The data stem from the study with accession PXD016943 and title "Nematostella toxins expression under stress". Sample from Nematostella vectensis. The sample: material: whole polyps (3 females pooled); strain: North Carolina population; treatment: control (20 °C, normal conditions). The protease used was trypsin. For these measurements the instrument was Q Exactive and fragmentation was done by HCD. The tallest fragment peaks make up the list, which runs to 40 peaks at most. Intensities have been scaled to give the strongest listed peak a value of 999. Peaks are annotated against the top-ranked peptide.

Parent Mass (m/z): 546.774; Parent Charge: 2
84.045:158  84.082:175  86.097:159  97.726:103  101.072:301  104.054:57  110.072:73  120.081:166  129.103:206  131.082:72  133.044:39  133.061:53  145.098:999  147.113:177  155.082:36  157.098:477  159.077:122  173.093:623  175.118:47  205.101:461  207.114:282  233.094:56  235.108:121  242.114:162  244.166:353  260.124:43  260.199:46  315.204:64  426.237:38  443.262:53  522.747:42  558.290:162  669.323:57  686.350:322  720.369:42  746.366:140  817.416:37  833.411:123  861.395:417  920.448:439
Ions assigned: 147.113 y_1 +K; 244.166 y_2 +P; 315.204 y_3 +A; 443.262 y_4 +Q; 558.290 y_5 +D; 686.350 y_6 +Q; 833.411 y_7 +F; 920.448 y_8 +S; 173.093 b_2 +TA; 260.124 b_3 +S; 129.103 y_1-H2O; 426.237 y_4-NH3; 669.323 y_6-NH3; 155.082 b_2-H2O; 242.114 b_3-H2O; 145.098 a_2; 131.082 int(AS-CO); 159.077 int(AS); 207.114 int(SF-CO); 235.108 int(SF); 84.045 Q-NH3 immonium; 84.082 K-NH3 immonium; 101.072 Q immonium; 120.081 F immonium
Top hit: TASFQDQAPK 99%
PTMs: none
Formula: C47H73N13O17
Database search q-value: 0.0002